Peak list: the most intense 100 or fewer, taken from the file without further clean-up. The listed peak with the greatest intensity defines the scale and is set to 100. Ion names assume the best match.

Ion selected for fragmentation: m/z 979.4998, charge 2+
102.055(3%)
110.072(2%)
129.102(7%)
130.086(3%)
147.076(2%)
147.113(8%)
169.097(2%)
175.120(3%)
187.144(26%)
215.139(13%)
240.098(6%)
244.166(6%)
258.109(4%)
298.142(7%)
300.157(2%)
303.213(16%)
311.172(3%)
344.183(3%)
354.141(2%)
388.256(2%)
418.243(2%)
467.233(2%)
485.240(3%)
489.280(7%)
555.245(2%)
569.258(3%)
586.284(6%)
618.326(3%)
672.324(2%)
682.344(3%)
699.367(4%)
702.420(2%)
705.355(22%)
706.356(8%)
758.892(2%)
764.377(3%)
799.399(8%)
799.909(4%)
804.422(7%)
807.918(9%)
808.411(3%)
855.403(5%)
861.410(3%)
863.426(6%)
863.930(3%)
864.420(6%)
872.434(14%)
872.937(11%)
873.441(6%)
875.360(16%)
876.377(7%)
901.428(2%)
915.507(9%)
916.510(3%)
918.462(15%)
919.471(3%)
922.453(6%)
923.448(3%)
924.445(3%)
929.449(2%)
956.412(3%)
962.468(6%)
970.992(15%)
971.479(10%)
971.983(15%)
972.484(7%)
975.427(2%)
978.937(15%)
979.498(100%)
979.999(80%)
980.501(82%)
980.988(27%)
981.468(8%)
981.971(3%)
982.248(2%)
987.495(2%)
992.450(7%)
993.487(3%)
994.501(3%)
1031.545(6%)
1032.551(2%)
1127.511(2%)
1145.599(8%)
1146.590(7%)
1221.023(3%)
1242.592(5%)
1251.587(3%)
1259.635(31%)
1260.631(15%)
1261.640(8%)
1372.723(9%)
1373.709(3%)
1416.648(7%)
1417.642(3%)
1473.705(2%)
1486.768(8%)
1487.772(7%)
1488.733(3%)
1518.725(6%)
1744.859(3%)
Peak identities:
102.06	E immonium
129.10	y(1)-H2O
130.09	y(1)-NH3
147.11	y(1)
187.14	a(2)
215.14	b(2)
240.10	EQ-H2O internal
258.11	EQ internal
303.21	y(2)
344.18	b(3)
418.24	y(3)
485.24	IEQN internal
489.28	y(4)
569.26	b(5)-NH3
586.28	b(5)
618.33	y(5)
682.34	b(6)-NH3
699.37	b(6)
705.36	y(6)
706.36	y(6) isotope
799.40	y(14)-NH3^2+
804.42	y(7)
807.92	y(14)^2+
863.43	y(15)-H2O^2+
863.93	y(15)-H2O^2+ isotope
872.43	y(15)^2+
872.94	y(15)^2+ isotope
873.44	y(15)^2+ 2nd isotope
901.43	y(8)-NH3
918.46	y(8)
919.47	y(8) isotope
970.99	parent-NH3^2+
979.50	parent^2+
980.00	parent^2+ isotope
980.50	parent^2+ 2nd isotope
1031.55	y(9)
1032.55	y(9) isotope
1145.60	y(10)
1242.59	y(11)-NH3
1259.64	y(11)
1260.63	y(11) isotope
1261.64	y(11) 2nd isotope
1372.72	y(12)
1486.77	y(13)
1487.77	y(13) isotope
Call: TIEQNINNLNVSEADRK
P(correct): 99%
Alternative assignments: none
Theoretical neutral mass: 1956.9865 Da
Share of listed intensity explained: 69%
Source protein: Condensin complex subunit 2 (NCAPH, Q15003)
Taxon: Homo sapiens
Neutral mass: 1956.985 Da

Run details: The specimen is from Homo sapiens. Sample details: material: cell line; strain: DOV13. Peptides were generated by digestion with trypsin. Fragmentation type: HCD.